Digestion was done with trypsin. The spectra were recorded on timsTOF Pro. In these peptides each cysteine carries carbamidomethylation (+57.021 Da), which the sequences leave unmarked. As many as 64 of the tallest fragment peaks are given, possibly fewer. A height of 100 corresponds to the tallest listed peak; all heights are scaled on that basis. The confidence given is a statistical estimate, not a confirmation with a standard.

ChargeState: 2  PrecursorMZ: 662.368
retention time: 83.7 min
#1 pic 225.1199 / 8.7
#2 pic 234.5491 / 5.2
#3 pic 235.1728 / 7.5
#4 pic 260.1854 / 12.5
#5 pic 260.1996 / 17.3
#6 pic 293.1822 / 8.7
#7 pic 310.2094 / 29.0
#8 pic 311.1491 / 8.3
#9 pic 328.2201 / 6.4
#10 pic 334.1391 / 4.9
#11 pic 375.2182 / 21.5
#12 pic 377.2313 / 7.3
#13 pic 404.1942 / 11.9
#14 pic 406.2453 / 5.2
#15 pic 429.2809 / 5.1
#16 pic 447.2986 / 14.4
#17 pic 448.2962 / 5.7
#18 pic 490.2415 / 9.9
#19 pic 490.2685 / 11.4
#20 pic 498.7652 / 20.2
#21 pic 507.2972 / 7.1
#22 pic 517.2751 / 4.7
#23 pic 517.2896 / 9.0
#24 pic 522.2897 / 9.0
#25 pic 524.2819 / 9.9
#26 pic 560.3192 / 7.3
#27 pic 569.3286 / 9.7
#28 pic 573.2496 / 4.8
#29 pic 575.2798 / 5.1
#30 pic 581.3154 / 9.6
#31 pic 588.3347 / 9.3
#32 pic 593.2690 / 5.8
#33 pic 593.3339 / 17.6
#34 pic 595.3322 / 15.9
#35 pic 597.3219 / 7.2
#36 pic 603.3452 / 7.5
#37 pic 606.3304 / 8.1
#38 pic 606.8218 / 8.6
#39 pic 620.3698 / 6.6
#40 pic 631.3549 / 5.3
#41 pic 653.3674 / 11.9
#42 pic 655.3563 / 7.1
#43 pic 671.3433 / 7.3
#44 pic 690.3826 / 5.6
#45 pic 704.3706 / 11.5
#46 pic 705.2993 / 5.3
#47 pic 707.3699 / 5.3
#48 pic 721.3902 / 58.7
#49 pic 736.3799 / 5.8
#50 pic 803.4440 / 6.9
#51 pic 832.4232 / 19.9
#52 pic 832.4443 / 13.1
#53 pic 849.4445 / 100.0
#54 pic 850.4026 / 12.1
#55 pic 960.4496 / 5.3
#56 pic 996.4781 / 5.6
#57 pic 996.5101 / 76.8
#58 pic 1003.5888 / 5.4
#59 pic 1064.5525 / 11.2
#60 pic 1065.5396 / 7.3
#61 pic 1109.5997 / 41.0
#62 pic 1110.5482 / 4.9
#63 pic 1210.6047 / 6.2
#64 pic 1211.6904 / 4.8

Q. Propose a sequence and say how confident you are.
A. LTLFQQAFDLK (99%)

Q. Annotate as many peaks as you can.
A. 260.1996 is y2, 310.2094 is b3-18, 328.2201 is b3, 334.1391 is int(AFD), 375.2182 is y3, 404.1942 is int(FQQ), 490.2415 is y8-17^2, 490.2685 is int(TLFQ), 498.7652 is y8^2, 517.2751 is int(LFQQ), 522.2897 is y4, 593.3339 is y5, 597.3219 is y10-17^2, 603.3452 is b5, 653.3674 is p-18^2, 704.3706 is y6-17, 721.3902 is y6, 832.4232 is y7-17, 849.4445 is y7, 996.5101 is y8, 1064.5525 is b9, 1109.5997 is y9